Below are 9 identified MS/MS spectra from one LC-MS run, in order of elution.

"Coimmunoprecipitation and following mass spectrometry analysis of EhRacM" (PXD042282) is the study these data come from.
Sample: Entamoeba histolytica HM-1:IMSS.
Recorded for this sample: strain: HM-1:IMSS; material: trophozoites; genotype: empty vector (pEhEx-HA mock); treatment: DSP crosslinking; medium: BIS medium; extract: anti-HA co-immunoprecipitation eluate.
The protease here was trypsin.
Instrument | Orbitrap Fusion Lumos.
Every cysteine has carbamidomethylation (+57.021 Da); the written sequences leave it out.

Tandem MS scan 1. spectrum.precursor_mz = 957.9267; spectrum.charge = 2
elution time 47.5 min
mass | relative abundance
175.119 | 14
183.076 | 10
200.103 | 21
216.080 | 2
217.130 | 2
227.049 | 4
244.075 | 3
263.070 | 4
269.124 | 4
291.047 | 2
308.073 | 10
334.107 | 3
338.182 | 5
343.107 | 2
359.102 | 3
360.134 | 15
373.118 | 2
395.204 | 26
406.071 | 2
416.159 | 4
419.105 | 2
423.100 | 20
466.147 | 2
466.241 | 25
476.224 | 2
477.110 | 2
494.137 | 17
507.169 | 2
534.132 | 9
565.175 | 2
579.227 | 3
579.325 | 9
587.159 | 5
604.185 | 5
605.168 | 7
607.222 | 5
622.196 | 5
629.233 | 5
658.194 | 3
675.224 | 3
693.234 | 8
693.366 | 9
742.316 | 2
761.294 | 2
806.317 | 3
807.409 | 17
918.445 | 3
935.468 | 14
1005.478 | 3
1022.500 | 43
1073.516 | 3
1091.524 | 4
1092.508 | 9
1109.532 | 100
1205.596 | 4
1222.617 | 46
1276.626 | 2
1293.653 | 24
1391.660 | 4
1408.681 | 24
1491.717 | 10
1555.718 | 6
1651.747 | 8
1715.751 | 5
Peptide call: AQCM(ox)DALSSQNNLAGYR
Conf.: firm
Not ruled out: none
Share of listed intensity explained: 89%; Order not shown by the fragments: A1-Q2
Explained peaks: y10 at 1109.532, y11 at 1222.617, y9 at 1022.500, y3 at 395.204, y4 at 466.241, y13 at 1408.681, y12 at 1293.653, b2 at 200.103, int(CM(ox)D) at 423.100, int(CM(ox)DA) at 494.137, y7 at 807.409, b3 at 360.134, y1 at 175.119, y8 at 935.468, y14-64 at 1491.717, int(CM(ox)) at 308.073, b2-17 at 183.076, y10-17 at 1092.508, y5 at 579.325, y6 at 693.366, y15-64 at 1651.747, b6 at 693.234, b5-17 at 605.168, y14 at 1555.718, b6-64 at 629.233, b5 at 622.196, y2 at 338.182, y15 at 1715.751, b5-18 at 604.185, y11-17 at 1205.596, int(M(ox)D) at 263.070, y10-18 at 1091.524, y13-17 at 1391.660, int(M(ox)DA) at 334.107, y8-17 at 918.445, b7 at 806.317, y9-17 at 1005.478, b6-18 at 675.224, b3-17 at 343.107, y12-17 at 1276.626, b4 at 507.169, b7-64 at 742.316

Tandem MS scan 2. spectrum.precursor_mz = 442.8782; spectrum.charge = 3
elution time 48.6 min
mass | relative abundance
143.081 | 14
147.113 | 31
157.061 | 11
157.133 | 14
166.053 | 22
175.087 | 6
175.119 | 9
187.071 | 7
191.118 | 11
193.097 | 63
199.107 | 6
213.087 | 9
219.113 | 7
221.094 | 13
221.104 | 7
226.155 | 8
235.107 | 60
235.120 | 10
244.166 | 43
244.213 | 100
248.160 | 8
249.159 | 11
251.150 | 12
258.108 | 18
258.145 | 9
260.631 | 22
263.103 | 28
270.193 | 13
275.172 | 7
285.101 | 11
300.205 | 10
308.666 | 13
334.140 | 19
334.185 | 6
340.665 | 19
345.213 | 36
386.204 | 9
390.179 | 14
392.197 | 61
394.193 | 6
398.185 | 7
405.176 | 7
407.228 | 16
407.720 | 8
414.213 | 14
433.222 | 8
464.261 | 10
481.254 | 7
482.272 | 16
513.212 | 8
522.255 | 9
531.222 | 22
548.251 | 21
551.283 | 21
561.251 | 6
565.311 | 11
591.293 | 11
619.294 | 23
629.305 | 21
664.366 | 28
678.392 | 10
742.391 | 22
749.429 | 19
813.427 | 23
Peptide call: YLHM(ox)FPDYPK
Conf.: good
Not ruled out: none
Share of listed intensity explained: 12%; Order not shown by the fragments: Y1-H3, F5-P6
Explained peaks: y2 at 244.166, y1 at 147.113, y3 at 407.228, b3 at 414.213, a2 at 249.159, y4 at 522.255, y2-18 at 226.155, b4 at 561.251

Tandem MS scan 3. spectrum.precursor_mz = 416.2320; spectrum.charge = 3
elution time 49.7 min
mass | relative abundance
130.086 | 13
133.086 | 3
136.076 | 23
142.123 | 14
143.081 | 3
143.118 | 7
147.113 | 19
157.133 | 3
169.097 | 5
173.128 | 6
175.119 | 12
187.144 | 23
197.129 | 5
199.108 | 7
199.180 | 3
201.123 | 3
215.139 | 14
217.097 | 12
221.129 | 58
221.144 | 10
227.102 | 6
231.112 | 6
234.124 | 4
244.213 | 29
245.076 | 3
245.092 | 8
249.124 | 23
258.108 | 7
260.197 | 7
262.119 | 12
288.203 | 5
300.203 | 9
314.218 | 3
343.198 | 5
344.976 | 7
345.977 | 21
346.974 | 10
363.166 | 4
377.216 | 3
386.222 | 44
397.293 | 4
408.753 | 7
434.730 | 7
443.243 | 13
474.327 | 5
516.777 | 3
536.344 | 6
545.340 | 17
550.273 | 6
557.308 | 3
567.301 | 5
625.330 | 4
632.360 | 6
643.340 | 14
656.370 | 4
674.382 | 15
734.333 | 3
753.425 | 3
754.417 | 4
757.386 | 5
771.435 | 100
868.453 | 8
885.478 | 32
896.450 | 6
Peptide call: ITFNPEEIRK
Conf.: firm
Not ruled out: none
Share of listed intensity explained: 61%; Order not shown by the fragments: E7-R9
Explained peaks: y6 at 771.435, int(TF-28) at 221.129, y6^2 at 386.222, y7 at 885.478, int(TF) at 249.124, a2 at 187.144, y1 at 147.113, y4 at 545.340, y5 at 674.382, b2 at 215.139, y7^2 at 443.243, y1-17 at 130.086, int(FN) at 262.119, y7-17 at 868.453, y7-17^2 at 434.730, int(PE-28) at 199.108, int(PE) at 227.102, int(TF-18) at 231.112, y9^2 at 567.301, b2-18 at 197.129, int(PEEIR) at 625.330, int(TFN) at 363.166, y5-18 at 656.370, int(FN-28) at 234.124, y8^2 at 516.777, y6-18 at 753.425, y6-18^2 at 377.216

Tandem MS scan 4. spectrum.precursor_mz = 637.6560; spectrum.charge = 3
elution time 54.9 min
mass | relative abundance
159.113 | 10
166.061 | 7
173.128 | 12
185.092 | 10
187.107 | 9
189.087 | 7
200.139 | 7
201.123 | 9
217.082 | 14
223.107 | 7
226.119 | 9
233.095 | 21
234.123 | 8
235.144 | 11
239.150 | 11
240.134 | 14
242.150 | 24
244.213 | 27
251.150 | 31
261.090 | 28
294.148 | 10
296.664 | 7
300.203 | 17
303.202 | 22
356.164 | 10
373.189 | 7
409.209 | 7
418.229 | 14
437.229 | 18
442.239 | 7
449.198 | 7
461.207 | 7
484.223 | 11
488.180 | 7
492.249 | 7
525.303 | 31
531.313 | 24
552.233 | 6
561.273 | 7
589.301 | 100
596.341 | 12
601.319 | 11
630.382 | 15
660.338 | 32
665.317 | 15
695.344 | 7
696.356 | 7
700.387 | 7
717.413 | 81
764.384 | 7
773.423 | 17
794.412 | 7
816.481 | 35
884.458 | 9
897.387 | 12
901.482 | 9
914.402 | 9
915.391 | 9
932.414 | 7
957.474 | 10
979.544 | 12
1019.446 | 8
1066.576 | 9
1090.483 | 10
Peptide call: QKPQM(ox)DTSYVSVIDGVK
Conf.: firm
Not ruled out: none
Share of listed intensity explained: 29%; Order not shown by the fragments: Q1-T7, G15-K17
Explained peaks: y7 at 717.413, y8 at 816.481, y5 at 531.313, y3 at 303.202, y6 at 630.382, b2-17 at 240.134, y4 at 418.229, y9 at 979.544, b2-18 at 239.150, y10 at 1066.576, b8-17 at 915.391, b8-18 at 914.402, int(PQM(ox)D) at 488.180, y7-17 at 700.387, b8 at 932.414
Probable second peptide in the scan: EMIQLAPPTM(ox)K (2+), giving b2 at 261.090, y2 at 294.148, y4 at 492.249, y5 at 589.301, y6 at 660.338, y7 at 773.423, y8 at 901.482

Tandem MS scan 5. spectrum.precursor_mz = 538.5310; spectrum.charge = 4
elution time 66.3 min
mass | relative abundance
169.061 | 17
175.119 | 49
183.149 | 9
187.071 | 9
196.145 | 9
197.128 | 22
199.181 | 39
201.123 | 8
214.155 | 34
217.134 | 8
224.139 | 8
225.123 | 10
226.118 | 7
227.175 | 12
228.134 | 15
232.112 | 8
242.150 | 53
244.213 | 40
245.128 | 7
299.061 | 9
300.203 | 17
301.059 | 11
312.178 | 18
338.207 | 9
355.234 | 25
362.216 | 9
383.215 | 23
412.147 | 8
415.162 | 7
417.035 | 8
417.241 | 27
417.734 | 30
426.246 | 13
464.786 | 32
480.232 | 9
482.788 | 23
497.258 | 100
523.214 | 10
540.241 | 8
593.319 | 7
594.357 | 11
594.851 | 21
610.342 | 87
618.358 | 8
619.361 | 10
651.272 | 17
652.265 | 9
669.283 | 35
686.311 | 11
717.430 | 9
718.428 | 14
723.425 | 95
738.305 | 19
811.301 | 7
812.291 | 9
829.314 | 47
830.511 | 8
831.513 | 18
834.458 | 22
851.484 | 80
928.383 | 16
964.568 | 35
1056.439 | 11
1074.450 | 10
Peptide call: EGENKECVQIIQLLNAHR
Conf.: firm
Not ruled out: none
Share of listed intensity explained: 70%; Order not shown by the fragments: E1-G2, E3-Q9
Explained peaks: y4 at 497.258, y6 at 723.425, y5 at 610.342, y7 at 851.484, int(QI) at 242.150, y1 at 175.119, b7-18 at 829.314, int(II-28) at 199.181, y8 at 964.568, b6-18 at 669.283, int(QI-28) at 214.155, y7-17^2 at 417.734, int(QII) at 355.234, y8^2 at 482.788, y3 at 383.215, y7-17 at 834.458, y10-17^2 at 594.851, y2 at 312.178, b2-18 at 169.061, b8-18 at 928.383, int(VQ) at 228.134, y7^2 at 426.246, int(II) at 227.175, b9-18 at 1056.439, b9 at 1074.450, y4-17 at 480.232, y6^2 at 362.216, b2 at 187.071, b4-18 at 412.147, b5-18 at 540.241, b7-18^2 at 415.162, y5-17 at 593.319

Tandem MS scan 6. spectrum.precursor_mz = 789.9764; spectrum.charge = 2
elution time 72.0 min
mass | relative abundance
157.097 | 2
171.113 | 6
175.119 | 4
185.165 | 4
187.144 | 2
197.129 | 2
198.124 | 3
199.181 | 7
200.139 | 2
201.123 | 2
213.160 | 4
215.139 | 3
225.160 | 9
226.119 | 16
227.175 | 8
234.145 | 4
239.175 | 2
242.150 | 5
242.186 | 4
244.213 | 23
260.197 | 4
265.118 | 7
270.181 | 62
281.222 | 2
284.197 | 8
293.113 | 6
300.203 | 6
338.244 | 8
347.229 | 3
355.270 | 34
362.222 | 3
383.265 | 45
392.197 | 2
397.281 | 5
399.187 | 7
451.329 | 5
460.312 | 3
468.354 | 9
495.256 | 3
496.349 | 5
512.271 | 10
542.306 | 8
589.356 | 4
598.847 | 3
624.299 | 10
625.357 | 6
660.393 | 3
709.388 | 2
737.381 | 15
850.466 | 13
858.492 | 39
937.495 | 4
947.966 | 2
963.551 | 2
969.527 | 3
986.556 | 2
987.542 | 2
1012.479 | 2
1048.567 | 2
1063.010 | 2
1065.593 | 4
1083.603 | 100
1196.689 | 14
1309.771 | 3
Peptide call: LGVIIPQPTAEIISK
Conf.: firm
Not ruled out: none
Share of listed intensity explained: 74%; Order not shown by the fragments: L1-G2, P8-T9, S14-K15
Explained peaks: y10 at 1083.603, b3 at 270.181, b4 at 383.265, y8 at 858.492, a4 at 355.270, int(PQ) at 226.119, y11 at 1196.689, int(PQPTAE) at 624.299, int(PTAEI) at 512.271, a5 at 468.354, y10^2 at 542.306, int(II) at 227.175, int(II-28) at 199.181, int(PTAE) at 399.187, int(PTAEII) at 625.357, b2 at 171.113, b5 at 496.349, int(VI-28) at 185.165, a3 at 242.186, y2 at 234.145, int(VI) at 213.160, y5 at 589.356, y10-18 at 1065.593, y4 at 460.312, y3 at 347.229, y12 at 1309.771, int(PQ-28) at 198.124, int(PQPTA) at 495.256, y6 at 660.393, y11^2 at 598.847, y9-17 at 969.527, y9 at 986.556, int(IS) at 201.123, int(GV) at 157.097

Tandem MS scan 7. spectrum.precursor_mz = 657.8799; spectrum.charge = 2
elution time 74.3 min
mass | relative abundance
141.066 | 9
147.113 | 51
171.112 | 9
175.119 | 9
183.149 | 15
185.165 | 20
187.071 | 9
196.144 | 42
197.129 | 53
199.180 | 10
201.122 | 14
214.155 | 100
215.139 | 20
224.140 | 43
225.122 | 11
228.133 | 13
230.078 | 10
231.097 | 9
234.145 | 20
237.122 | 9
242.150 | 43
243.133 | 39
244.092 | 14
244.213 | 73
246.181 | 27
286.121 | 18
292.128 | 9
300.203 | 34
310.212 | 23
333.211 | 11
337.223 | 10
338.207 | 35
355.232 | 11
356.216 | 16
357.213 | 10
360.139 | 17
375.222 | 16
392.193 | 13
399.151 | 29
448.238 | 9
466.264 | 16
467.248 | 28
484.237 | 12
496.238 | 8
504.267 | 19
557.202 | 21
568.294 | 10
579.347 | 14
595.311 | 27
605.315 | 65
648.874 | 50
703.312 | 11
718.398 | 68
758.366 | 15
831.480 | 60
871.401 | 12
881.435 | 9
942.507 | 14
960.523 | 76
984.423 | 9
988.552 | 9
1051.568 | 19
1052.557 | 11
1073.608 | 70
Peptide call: QLIELITEEVK
Conf.: firm
Not ruled out: none
Share of listed intensity explained: 64%; Order not shown by the fragments: Q1-L2
Explained peaks: a2 at 214.155, y8 at 960.523, y9 at 1073.608, y6 at 718.398, y5 at 605.315, y7 at 831.480, int(IT-18) at 197.129, y1 at 147.113, prec-18^2 at 648.874, b2 at 242.150, b2-18 at 224.140, int(IE) at 243.133, b3-17 at 338.207, b4-17 at 467.248, y2 at 246.181, int(IT) at 215.139, y4 at 504.267, b9-18 at 1051.568, int(TEE) at 360.139, int(LIE) at 356.216, b4-18 at 466.264, y3 at 375.222, b5-18 at 579.347, y8-18 at 942.507, b3 at 355.232, b9-17 at 1052.557, b2-17 at 225.122, y3-18 at 357.213, b3-18 at 337.223, int(TE) at 231.097

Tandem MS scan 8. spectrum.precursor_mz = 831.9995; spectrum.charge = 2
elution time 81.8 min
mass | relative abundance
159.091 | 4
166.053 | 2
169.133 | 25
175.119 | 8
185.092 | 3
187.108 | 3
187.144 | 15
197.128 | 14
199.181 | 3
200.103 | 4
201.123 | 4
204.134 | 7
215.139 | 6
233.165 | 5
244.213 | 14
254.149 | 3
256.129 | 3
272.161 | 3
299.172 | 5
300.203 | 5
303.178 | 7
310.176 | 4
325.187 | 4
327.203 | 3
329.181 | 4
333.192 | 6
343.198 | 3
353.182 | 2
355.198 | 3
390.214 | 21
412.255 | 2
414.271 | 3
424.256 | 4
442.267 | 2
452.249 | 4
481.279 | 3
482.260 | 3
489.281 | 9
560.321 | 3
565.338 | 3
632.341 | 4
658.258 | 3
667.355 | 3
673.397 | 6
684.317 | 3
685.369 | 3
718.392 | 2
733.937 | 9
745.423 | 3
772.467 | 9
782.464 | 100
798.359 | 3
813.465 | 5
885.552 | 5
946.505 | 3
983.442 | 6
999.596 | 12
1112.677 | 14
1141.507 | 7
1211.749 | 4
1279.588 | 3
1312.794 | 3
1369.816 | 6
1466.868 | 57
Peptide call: VPPGTVLNLVSAQLVR
Conf.: firm
Not ruled out: none
Share of listed intensity explained: 61%; Order not shown by the fragments: S11-V15
Explained peaks: y15^2 at 782.464, y14 at 1466.868, a2 at 169.133, b2 at 197.128, y10 at 1112.677, y9 at 999.596, y14^2 at 733.937, y7 at 772.467, y1 at 175.119, y6 at 673.397, b4-18 at 333.192, y13 at 1369.816, y8 at 885.552, int(TV) at 201.123, y11 at 1211.749, b5 at 452.249, a5 at 424.256, int(PGT) at 256.129, int(PPGTVL) at 565.338, int(PGTV) at 355.198, y12 at 1312.794, int(VS) at 187.108, int(VLN) at 327.203, int(PPGT) at 353.182
Probable second peptide in the scan: QAVIIGYFSDASVSAGQNSDATYK (3+), giving b2 at 200.103, b3 at 299.172, y2 at 310.176, b4 at 412.255, y4 at 482.260, y6 at 684.317, b7 at 745.423, y7 at 798.359, y9 at 983.442, y11 at 1141.507

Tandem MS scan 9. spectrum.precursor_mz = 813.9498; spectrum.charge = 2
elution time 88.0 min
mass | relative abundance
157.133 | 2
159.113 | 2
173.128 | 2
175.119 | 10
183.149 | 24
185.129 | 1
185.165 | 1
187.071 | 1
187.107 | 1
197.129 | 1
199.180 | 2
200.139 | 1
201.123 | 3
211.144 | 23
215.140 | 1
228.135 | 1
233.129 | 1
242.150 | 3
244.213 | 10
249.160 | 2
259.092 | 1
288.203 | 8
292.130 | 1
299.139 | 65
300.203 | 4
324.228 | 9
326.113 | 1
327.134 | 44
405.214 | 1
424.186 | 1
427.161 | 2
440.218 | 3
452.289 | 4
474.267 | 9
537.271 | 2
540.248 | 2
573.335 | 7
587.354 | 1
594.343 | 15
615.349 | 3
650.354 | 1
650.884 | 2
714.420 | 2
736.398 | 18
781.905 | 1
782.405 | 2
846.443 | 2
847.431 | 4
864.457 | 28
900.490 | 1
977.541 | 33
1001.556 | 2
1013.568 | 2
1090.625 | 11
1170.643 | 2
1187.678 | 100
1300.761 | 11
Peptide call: YYLPIIQYVGELR
Conf.: firm
Not ruled out: none
Share of listed intensity explained: 89%; Order not shown by the fragments: G10-E11
Explained peaks: y10 at 1187.678, a2 at 299.139, b2 at 327.134, y8 at 977.541, y7 at 864.457, int(LP-28) at 183.149, int(LP) at 211.144, y6 at 736.398, y10^2 at 594.343, y11 at 1300.761, y9 at 1090.625, y1 at 175.119, int(LPI) at 324.228, y4 at 474.267, y2 at 288.203, y5 at 573.335, y7-17 at 847.431, int(PIIQ) at 452.289, int(PIIQY) at 615.349, int(IQ) at 242.150, b3 at 440.218, y10-17 at 1170.643, b4 at 537.271, y7-18 at 846.443, y11^2 at 650.884, int(PIIQYV) at 714.420, int(IQY) at 405.214, b5 at 650.354, int(QY) at 292.130, int(GE) at 187.071